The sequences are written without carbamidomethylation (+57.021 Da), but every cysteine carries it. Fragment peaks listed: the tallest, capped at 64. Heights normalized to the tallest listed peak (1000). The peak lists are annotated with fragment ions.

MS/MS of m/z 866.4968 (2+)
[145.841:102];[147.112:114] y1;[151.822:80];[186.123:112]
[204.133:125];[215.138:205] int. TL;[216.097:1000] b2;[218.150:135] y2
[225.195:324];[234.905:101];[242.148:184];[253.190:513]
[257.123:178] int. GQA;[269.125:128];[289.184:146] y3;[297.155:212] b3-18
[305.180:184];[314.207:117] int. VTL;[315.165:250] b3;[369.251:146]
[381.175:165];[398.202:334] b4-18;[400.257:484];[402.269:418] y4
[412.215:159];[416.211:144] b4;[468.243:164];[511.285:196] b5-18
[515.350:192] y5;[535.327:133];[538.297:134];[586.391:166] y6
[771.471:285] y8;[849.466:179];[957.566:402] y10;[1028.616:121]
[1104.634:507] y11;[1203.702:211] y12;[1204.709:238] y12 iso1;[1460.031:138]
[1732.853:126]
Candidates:
1. TNVTLVFSVGQAILAAK	99%
PTMs: none | Monoisotopic mass: 1730.9931 Da | Matched intensity: 59% | Cleavages seen: 13 of 16 | Precursor neutral mass: 1730.979 Da | Residues whose order the peaks leave open: T1-N2, S8-V9, G10-Q11

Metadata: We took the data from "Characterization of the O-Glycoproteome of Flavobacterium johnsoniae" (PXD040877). The sample was taken from Flavobacterium johnsoniae UW101. Experimental condition: strain: UW101; material: soluble fraction; extract: SDS-PAGE gel bands, trypsin digest. Proteins were proteolysed with trypsin. Mass spectrometer: Orbitrap Fusion Lumos.